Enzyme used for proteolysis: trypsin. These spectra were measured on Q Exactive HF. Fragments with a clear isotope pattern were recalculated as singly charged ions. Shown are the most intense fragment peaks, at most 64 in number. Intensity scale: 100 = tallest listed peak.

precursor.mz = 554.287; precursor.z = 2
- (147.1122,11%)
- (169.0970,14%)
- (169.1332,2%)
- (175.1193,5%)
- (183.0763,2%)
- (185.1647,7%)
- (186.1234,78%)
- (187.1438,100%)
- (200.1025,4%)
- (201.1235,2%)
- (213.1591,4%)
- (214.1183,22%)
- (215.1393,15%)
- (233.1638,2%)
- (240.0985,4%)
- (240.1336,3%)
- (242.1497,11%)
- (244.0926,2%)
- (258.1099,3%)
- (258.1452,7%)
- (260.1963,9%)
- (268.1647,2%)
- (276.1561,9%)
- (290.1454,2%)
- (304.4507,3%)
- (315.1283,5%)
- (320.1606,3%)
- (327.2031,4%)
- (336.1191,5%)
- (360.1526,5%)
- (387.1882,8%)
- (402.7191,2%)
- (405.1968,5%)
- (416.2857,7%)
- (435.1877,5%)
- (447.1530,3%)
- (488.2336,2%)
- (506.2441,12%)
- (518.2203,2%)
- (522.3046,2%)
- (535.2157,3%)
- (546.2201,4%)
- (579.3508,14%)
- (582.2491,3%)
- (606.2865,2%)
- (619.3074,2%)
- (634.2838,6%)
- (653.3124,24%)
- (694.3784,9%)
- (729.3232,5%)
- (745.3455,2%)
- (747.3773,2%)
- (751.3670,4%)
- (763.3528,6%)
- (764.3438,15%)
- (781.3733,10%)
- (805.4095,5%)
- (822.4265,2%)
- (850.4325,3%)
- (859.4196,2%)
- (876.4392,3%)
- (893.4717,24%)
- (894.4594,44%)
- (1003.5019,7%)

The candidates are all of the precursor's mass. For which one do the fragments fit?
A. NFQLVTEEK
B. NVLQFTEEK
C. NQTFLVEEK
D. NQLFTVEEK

NVLQFTEEK, candidate B. b and y ions that find a matching peak: 4 for A, 9 for B, 3 for C and 3 for D.

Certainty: 0.99
Fragment matches: 147.1122 (y1) | 185.1647 (int VL-CO) | 186.1234 (a2) | 213.1591 (int VL) | 214.1183 (b2) | 242.1497 (int LQ) | 258.1452 (y2-H2O) | 276.1561 (y2) | 327.2031 (b3) | 387.1882 (y3-H2O) | 405.1968 (y3) | 488.2336 (y4-H2O) | 506.2441 (y4) | 653.3124 (y5) | 763.3528 (y6-H2O) | 764.3438 (y6-NH3) | 781.3733 (y6) | 876.4392 (y7-H2O) | 894.4594 (y7)